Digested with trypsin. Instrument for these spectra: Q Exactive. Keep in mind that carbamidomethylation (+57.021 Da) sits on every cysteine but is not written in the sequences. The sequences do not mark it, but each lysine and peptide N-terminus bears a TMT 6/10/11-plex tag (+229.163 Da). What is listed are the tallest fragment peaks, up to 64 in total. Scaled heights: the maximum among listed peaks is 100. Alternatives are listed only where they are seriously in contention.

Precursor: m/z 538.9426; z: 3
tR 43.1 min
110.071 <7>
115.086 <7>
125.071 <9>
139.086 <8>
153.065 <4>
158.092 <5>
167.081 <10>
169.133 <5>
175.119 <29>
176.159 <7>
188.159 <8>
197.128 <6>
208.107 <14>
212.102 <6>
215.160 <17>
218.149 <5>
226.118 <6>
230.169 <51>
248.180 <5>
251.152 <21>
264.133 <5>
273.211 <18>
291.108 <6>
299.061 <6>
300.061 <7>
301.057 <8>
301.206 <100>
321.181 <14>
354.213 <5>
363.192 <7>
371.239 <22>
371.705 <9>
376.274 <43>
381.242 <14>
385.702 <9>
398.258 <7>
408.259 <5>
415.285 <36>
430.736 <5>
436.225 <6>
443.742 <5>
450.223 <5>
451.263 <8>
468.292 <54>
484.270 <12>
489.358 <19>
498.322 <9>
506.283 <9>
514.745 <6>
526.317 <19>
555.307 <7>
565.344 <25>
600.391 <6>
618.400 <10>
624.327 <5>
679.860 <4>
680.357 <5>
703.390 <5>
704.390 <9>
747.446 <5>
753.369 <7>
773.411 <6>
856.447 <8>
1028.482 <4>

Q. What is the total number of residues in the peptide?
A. 9 amino acid residues.

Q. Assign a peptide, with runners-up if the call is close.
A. RDAS(+79.97)EEELK (confidence 99%)

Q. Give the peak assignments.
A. {"376.274": "y1", "489.358": "y2", "618.400": "y3", "747.446": "y4", "251.152": "b2++", "600.391": "y3-H2O", "484.270": "b2-NH3", "555.307": "b3-NH3", "321.181": "b4-H3PO4++", "385.702": "b5-H3PO4++", "450.223": "b6-H3PO4++", "1028.482": "b7-H3PO4", "514.745": "b7-H3PO4++", "506.283": "precursor-H3PO4+++", "230.169": "tag ion"}

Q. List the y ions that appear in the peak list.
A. y1, y2, y3 and y4.